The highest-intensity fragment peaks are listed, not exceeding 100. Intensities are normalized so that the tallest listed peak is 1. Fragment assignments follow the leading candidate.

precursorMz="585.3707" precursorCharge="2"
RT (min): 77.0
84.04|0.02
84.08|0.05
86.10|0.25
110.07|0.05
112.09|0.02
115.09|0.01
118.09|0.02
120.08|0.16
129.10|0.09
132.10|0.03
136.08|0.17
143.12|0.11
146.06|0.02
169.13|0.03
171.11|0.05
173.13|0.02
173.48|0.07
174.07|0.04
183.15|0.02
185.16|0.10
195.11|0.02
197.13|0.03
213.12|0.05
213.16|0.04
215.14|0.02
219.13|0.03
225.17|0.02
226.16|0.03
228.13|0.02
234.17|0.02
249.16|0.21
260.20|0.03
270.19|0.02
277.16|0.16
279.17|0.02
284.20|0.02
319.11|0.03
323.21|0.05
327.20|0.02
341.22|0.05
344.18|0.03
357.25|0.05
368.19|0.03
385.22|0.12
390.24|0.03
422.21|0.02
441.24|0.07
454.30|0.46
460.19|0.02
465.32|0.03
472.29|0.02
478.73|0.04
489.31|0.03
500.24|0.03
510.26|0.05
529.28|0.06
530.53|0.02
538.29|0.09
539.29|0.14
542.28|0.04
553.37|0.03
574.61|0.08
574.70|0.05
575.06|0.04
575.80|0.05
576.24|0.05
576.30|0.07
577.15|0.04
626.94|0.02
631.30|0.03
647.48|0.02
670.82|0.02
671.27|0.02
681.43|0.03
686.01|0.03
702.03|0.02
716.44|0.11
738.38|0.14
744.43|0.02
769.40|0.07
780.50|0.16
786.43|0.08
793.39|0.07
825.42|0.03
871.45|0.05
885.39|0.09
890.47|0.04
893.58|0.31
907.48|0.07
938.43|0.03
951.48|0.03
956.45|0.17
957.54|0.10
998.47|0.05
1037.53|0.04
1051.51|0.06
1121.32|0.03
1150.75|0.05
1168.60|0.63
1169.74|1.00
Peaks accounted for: 132.10 y1; 260.20 y2; 357.25 y3; 454.30 y4; 553.37 y5; 681.43 y6; 341.22 y6^2+; 780.50 y7; 893.58 y8; 277.16 b2; 390.24 b3; 489.31 b4; 716.44 b6; 249.16 a2; 1169.74 prec; 323.21 int(PPK); 327.20 int(VQV); 84.04 imm(Q-17); 84.08 imm(K-17); 86.10 imm(L/I); 136.08 imm(Y)
Shortlist:
1) YLIVQVPPKI, 99%
Chemical formula: C58H96N12O13; Precursor mass error: +4.2 ppm; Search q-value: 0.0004; Measured neutral mass: 1168.727 Da; Order not fixed by the main ion series: Y1-L2

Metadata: Species sampled: Homo sapiens. Sample conditions: run type: fraction series; strain: SK-N-MC expressing HLA-A*02:01; material: cells; health: Ewing sarcoma; treatment: untreated; extract: HLA class I peptides (bb7.2 immunoprecipitation); fraction: 6. There was no protease digestion in this experiment. Mass spectrometer: Orbitrap Fusion.